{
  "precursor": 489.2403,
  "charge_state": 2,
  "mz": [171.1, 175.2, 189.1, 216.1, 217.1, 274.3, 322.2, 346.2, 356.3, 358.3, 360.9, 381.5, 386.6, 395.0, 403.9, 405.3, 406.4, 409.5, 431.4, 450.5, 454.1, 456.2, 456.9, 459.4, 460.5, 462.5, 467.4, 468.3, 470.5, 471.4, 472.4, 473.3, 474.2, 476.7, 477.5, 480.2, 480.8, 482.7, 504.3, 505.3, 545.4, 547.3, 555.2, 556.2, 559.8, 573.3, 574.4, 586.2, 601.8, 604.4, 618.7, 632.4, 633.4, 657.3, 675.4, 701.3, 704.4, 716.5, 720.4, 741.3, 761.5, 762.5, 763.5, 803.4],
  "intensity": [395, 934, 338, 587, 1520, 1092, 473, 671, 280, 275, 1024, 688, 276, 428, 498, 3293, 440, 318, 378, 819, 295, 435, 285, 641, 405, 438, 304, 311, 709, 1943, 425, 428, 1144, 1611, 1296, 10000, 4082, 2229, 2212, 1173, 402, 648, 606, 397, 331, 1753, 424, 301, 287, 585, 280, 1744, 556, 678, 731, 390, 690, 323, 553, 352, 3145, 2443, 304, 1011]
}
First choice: TDEQVMVR
Probability correct: 0.99
Not ruled out: none
Molecular formula: C39H68N12O15S
Calculated mass: 976.4648 Da
Matched intensity: 50%
Bond coverage: 6 of 7
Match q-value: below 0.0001
Order taken from the database: T1-D2
What each peak is:
y1 175.2
a2 189.1
b2 217.1
y2 274.3
b3 346.2
y3 405.3
y3 iso1 406.4
b4-H2O 456.2
b4 474.2
parent-H2O^2 480.2
y4 504.3
b5-H2O 555.2
b5 573.3
b5 iso1 574.4
y5 632.4
y5 iso1 633.4
b6 704.4
y6 761.5
b7 803.4

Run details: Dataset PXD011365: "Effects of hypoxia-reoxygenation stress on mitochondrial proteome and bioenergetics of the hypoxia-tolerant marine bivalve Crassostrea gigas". In terms of species, the sample is from Magallana gigas. Recorded for this sample: material: gill mitochondria; extract: phosphoprotein-enriched mitochondrial proteins. Enzyme used for proteolysis: trypsin. Low-resolution MS/MS; allow 0.5 m/z on fragment masses.